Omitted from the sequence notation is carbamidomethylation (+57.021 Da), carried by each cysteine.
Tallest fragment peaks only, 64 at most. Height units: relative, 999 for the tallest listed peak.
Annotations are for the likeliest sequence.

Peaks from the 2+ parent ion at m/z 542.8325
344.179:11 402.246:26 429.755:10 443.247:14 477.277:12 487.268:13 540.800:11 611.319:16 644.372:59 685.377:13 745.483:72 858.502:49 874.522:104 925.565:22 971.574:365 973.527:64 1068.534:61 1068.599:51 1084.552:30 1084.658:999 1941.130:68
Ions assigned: 745.483 y6; 874.522 y7; 971.574 y8; 1084.658 parent
Proposed sequence: IPETVK[+86.0368]AIK (very low, 20%) / IPETVKAIK[+86.0368] (very low, 15%) / something else (moderate, 65%)

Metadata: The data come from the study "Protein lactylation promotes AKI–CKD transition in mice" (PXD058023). Source organism: Mus musculus. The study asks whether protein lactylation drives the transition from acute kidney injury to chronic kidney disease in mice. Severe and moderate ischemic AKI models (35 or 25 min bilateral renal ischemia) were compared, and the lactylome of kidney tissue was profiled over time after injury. The sample: material: kidney. Digestion of the proteins employed trypsin. Which instrument? timsTOF Pro. Fragment peaks have been charge-reduced to 1+ wherever their charge could be determined.